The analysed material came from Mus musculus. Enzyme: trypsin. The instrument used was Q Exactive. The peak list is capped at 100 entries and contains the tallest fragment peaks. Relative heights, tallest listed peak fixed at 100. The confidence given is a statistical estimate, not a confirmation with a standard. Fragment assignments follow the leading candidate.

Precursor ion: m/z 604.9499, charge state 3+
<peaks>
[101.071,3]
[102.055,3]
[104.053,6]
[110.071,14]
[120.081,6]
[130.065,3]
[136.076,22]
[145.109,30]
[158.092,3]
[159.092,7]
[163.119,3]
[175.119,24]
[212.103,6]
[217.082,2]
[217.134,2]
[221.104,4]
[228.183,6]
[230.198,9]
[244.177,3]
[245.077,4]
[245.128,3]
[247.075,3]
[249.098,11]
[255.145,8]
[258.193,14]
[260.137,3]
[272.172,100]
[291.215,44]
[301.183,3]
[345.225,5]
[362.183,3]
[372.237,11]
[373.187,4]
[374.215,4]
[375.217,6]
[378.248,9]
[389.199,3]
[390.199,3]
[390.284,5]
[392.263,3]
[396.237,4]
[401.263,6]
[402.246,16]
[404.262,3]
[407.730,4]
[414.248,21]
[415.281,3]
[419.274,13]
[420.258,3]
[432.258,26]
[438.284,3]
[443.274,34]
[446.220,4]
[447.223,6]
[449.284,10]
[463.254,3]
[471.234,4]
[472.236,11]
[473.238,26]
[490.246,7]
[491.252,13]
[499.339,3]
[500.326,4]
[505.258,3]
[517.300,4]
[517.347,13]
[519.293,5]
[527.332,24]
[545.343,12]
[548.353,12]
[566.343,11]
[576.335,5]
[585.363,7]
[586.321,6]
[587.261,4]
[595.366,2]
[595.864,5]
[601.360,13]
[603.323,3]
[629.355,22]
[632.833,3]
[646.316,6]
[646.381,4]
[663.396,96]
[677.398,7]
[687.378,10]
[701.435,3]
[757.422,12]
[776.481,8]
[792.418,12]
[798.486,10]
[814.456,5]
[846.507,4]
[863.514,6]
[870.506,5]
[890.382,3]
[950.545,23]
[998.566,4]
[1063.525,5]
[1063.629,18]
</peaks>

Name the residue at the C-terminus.
Arginine, written R.

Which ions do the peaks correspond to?
m/z 175.119: y1
m/z 272.172: y2
m/z 646.316: y6
m/z 890.382: y8
m/z 244.177: b1
m/z 372.237: b2
m/z 443.274: b3
m/z 629.355: b4
m/z 792.418: b5
m/z 158.092: y1-NH3
m/z 255.145: y2-NH3
m/z 415.281: a3
m/z 601.360: a4
m/z 101.071: immonium Q
m/z 102.055: immonium E
m/z 104.053: immonium M
m/z 136.076: immonium Y
m/z 159.092: immonium W
m/z 145.109: whole tag

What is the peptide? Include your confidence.
(+144.10)-VQAWYMDESTADPR
Match probability: 99%
Not ruled out: none

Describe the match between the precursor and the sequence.
We calculate m/z 604.9496, so the error is +0.5 ppm.